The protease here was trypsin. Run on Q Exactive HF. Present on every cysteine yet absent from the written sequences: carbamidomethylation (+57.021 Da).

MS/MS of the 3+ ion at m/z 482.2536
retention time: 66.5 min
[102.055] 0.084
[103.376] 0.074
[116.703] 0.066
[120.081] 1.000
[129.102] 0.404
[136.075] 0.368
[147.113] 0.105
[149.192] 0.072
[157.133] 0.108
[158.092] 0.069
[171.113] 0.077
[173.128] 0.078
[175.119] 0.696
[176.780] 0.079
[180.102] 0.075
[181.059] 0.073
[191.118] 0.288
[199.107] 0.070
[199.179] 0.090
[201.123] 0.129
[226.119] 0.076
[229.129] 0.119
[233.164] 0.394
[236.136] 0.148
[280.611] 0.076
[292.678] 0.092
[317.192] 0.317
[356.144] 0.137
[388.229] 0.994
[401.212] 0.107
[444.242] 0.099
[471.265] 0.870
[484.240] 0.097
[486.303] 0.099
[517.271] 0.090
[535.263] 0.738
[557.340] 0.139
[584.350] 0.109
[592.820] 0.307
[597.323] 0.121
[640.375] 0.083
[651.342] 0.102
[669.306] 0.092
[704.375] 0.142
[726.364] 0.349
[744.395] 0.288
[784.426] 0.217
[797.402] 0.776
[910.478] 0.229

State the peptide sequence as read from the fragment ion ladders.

The precursor appears at m/z 482.2536 with charge 3+; its neutral mass is 1443.739 Da.

From the C-terminus, the y series, with water plus one proton (19.018) as its origin:
y1 175.119: +156.101 = R
y3 317.192: +142.073 = a mass that would fit A + A
y4 388.229: +71.037 = A
y5 535.263: +147.034 = M(+15.99)
Mass difference, last y ion to MH+: 909.48 = an unread stretch

b series, reading in from the N-terminus, initial value a proton (1.007):
b 484.240: +483.233 = an unread stretch
b 597.323: +113.083 = L/I
b 726.364: +129.041 = E
b 797.402: +71.038 = A
b 910.478: +113.076 = L/I

Together the steps give [483.233]LEALM[+15.9949]A[142.073]R, with each open stretch written as its mass. Leu and Ile weigh the same, so both are written L.

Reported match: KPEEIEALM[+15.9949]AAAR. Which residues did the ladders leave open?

483.233 Da is KPEE, whose residues add up to 483.233.
142.073 Da is AA, whose residues add up to 142.074.
Its calculated mass is 1443.739 Da, and the precursor gives 1443.739.

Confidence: 99%
Annotated peaks:
Imm-E: 102.06
y1-NH3: 158.09
y1: 175.12
y2-NH3: 229.13
y3: 317.19
int(PEE): 356.14
y4: 388.23
y5-CH4SO: 471.27
b4: 484.24
y5: 535.26
y6-CH4SO: 584.35
b5: 597.32
int(PEEIEA): 669.31
b6: 726.36
y8-CH4SO: 784.43
b7: 797.40
b8: 910.48